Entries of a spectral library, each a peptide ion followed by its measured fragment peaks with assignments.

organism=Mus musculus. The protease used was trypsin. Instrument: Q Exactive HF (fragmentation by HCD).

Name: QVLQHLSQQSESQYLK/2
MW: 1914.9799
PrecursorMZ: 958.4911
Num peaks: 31
129.102 21 y1-H2O
130.085 19 y1-NH3
136.075 49 imm Y
147.112 25 y1
161.030 13
175.117 13
182.129 12
183.113 21
200.138 30 a2
216.098 20 SQ internal
224.070 28
228.134 61 b2
243.990 14
260.195 30 y2
323.206 15 b3-H2O
341.189 25
379.209 16 LQH internal
407.200 16
423.255 28 y3
472.357 13
561.312 15
589.306 26 b5-NH3
606.337 14 b5
638.341 21 y5
719.420 15 b6
843.434 18
854.420 19 y7
949.967 54 prec-NH3^2+
1197.565 100 y10
1310.654 50 y11
1447.709 22 y12
Confidence in the match: secure, 99%

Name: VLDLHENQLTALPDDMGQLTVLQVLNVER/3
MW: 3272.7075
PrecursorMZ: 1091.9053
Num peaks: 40
120.080 50
129.102 19
130.085 13
136.075 15
143.118 17
147.112 32
175.118 36 y1
185.127 18 AL internal
218.150 27
226.117 100
242.149 13 QL internal
256.165 16
274.185 30
304.978 20
328.112 54 PDD internal
339.202 37
403.227 15 y3
438.268 15
441.139 15
517.272 46 y4
533.202 15
630.350 34 y5
644.233 39 PDDMGQ internal
716.351 17
729.425 13 y6
829.441 40
857.477 31 y7
970.567 58 y8
1062.544 33 b9
1069.630 16 y9
1170.682 78 y10
1199.557 14
1216.608 19 b11-H2O
1234.631 34 b11
1283.761 37 y11
1347.725 70 b12
1359.802 13
1468.841 18 y13
1926.979 17 y17
1927.955 20
Confidence in the match: secure, 99%

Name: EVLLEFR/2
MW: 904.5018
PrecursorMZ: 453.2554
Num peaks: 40
120.081 49 imm F
129.102 13
130.065 7
130.085 6
136.075 8
138.091 10
146.096 7
147.113 8
155.117 3
156.101 10
158.091 17 y1-NH3
159.091 12
173.128 9
175.118 45 y1
183.112 60
185.164 3
190.097 3
199.180 20 LL-CO internal
201.101 3
201.122 100 a2
211.106 11 b2-H2O
215.138 8 LE-CO internal
223.415 7
227.175 9 LL internal
229.117 23 b2
243.134 10 LE internal
249.121 3
259.179 2
272.171 11
304.968 3
305.159 16 y2-NH3
322.185 86 y2
416.192 3
433.221 7 y3-H2O
434.205 4 y3-NH3
451.228 70 y3
547.288 3 y4-NH3
564.311 80 y4
677.395 76 y5
757.348 3
Confidence in the match: secure, 99%